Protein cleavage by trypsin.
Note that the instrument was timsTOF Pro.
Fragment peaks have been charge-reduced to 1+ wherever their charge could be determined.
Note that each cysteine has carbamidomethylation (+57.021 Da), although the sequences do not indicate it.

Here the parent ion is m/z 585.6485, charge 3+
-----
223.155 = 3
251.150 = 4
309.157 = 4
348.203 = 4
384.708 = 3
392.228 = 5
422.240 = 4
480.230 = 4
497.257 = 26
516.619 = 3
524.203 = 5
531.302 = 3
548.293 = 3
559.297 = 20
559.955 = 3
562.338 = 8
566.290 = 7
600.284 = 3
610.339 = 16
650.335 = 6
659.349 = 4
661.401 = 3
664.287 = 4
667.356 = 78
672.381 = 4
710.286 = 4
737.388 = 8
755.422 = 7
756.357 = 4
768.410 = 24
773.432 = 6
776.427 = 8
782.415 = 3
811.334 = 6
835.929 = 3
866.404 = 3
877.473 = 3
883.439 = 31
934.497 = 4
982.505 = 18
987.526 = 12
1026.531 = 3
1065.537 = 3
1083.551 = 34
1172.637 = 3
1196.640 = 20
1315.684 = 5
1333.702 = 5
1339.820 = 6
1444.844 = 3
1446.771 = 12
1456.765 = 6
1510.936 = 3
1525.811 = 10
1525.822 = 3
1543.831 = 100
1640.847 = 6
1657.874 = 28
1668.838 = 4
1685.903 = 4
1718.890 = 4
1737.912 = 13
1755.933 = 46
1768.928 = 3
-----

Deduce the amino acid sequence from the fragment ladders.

The precursor ion at m/z 585.6485 carries charge 3+, so its neutral mass is 1753.924 Da.

y series, reading in from the C-terminus, initial value water plus a proton (19.018):
y? 497.257: +478.239 = residues left unassigned
y? 610.339: +113.082 = L/I
y? 667.356: +57.017 = G
y? 768.410: +101.054 = T
y? 883.439: +115.029 = D
y? 982.505: +99.066 = V
y? 1083.551: +101.046 = T
y? 1196.640: +113.089 = L/I
y? 1333.702: +137.062 = H
y? 1446.771: +113.069 = L/I
y? 1543.831: +97.060 = P
y? 1657.874: +114.043 = N
From: last y ion; to: whole peptide (MH+); difference: 97.06 = P

Take a proton (1.007) as the start and read the b series from the N-terminus:
b? 309.157: +308.150 = residues left unassigned
b? 422.240: +113.083 = L/I
b? 559.297: +137.057 = H
b? 672.381: +113.084 = L/I
b? 773.432: +101.051 = T
b? 987.526: +214.094 = tentatively D + V, order unknown

Result: PNPLHLTVDTGL{478.239}, incomplete where a mass is shown. Each L may be isoleucine.

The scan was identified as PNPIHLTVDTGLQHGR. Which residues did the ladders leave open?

478.239 Da is QHGR, whose residues add up to 478.240.
Total: 1753.922 Da calculated, 1753.924 Da from the precursor.

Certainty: firm
Peak annotations:
497.257 y4
610.339 y5
667.356 y6
768.410 y7
384.708 y7^2+
883.439 y8
982.505 y9
1083.551 y10
1196.640 y11
1333.702 y12
1446.771 y13
1543.831 y14
1657.874 y15
309.157 b3
422.240 b4
559.297 b5
672.381 b6
773.432 b7
987.526 b9
480.230 y4-NH3
650.335 y6-NH3
866.404 y8-NH3
1065.537 y10-H2O
1315.684 y12-H2O
1525.822 y14-H2O
1640.847 y15-NH3
755.422 b7-H2O
531.302 a5
223.155 int IH-CO
251.150 int IH
348.203 int PIH
562.338 int PIHLT
661.401 int PIHLTV